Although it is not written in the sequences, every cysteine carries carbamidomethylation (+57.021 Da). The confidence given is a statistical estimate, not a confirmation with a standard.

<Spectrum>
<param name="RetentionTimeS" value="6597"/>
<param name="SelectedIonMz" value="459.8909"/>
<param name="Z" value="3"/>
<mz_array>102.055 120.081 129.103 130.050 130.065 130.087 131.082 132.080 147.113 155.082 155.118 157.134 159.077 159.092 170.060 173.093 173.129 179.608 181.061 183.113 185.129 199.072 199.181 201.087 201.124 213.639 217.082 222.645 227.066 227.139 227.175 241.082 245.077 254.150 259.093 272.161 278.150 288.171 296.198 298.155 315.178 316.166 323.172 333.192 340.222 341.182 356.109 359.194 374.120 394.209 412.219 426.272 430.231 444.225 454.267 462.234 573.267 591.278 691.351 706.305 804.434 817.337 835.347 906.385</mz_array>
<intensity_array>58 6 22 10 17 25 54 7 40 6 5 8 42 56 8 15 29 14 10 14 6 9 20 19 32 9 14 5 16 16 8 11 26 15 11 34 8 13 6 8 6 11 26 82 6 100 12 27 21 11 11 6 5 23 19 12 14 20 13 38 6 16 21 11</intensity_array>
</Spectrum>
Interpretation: SAISIAEDEEWK, moderate, 70% or SAISLAEDEEWK, very weak, 25%
These differ only by I and L, which have the same mass.
Measured neutral mass: 1376.651 Da
Fragment ions (best match): 102.055 imm. E; 129.103 y1-H2O+; 130.087 y1-NH3+; 131.082 a2+; 147.113 y1+; 157.134 int. AI-CO; 159.077 b2+; 159.092 imm. W; 173.093 int. AE-CO; 173.129 int. IS-CO; 183.113 int. IS-H2O; 185.129 int. AI; 201.087 int. AE; 201.124 int. IS; 217.082 int. ED-CO; 227.066 int. ED-H2O; 241.082 int. EE-H2O; 245.077 int. ED; 254.150 b3-H2O+; 259.093 int. EE; 272.161 b3+; 316.166 y2-NH3+; 333.192 y2+; 341.182 b4-H2O+; 356.109 int. EDE-H2O; 359.194 b4+; 374.120 int. EDE; 444.225 y3-H2O+; 454.267 b5-H2O+; 462.234 y3+; 573.267 y4-H2O+; 591.278 y4+; 706.305 y5+; 817.337 y6-H2O+; 835.347 y6+; 906.385 y7+

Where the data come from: The analysed material came from Homo sapiens. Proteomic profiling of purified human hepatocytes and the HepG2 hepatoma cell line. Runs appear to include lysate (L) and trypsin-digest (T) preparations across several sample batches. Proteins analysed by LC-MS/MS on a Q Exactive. Conditions of this sample: method: Q Exactive, LC-MS/MS. The digest was prepared with trypsin. Fragmentation: HCD.